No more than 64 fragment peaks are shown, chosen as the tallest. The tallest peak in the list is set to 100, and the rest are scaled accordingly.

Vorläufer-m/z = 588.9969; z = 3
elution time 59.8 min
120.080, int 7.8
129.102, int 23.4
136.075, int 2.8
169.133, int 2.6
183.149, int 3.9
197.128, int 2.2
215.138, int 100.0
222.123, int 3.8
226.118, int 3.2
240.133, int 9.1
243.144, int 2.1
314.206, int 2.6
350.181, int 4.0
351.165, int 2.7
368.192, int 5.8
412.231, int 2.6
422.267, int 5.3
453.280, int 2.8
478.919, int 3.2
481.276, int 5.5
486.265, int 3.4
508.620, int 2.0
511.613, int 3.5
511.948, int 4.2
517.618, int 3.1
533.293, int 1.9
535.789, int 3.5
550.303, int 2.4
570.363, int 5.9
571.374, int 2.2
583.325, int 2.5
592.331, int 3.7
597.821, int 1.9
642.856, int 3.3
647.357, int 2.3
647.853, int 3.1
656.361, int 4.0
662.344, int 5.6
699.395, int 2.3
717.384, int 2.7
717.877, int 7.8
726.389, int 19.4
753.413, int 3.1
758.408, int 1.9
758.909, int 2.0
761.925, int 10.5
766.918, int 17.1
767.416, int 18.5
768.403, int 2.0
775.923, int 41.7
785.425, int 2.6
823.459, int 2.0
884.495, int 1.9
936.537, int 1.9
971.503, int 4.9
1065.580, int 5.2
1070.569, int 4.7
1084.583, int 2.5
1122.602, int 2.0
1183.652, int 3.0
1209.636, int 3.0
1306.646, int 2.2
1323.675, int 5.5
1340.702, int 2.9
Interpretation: (pyro)-QKQIWRIEGSNKVPV
Confidence in the match: near certain
Mods: cyclisation to pyroglutamate on the N-terminus; Calculated monoisotopic mass: 1763.9683 Da; Explained intensity: 67%; Cleavages seen: 11 of 14; Protein match: Gelsolin (GSN, P06396); Protein's organism: Homo sapiens; Observed mass: 1763.969 Da; Order taken from the database: Q1-K2, W5-R6, P14-V15
Ion assignments: y2-H2O = 197.128 | y2 = 215.138 | b2-H2O = 222.123 | b2 = 240.133 | internal NK = 243.144 | y3 = 314.206 | b3-H2O = 350.181 | b3-NH3 = 351.165 | b3 = 368.192 | b6 2+ = 412.231 | a4 = 453.280 | b4 = 481.276 | b8 2+ = 533.293 | precursor-NH3 3+ = 583.325 | y11 2+ = 642.856 | b11 2+ = 662.344 | y12 2+ = 699.395 | b12-H2O 2+ = 717.384 | b12-NH3 2+ = 717.877 | b12 2+ = 726.389 | b13-H2O 2+ = 766.918 | b13-NH3 2+ = 767.416 | b13 2+ = 775.923 | b6 = 823.459 | b7 = 936.537 | b8 = 1065.580 | b9 = 1122.602 | b10 = 1209.636 | b11-NH3 = 1306.646 | b11 = 1323.675

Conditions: Origin (species): Homo sapiens. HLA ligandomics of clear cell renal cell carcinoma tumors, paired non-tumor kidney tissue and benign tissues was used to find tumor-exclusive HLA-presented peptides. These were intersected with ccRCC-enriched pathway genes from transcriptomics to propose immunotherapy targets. Sample details: material: tumor tissue; clinical group: clear cell renal cell carcinoma; extract: HLA class II peptides (Tü39 and L243 immunoprecipitation). The spectra come from peptides that were not subjected to protease digestion. Acquired on LTQ Orbitrap with HCD.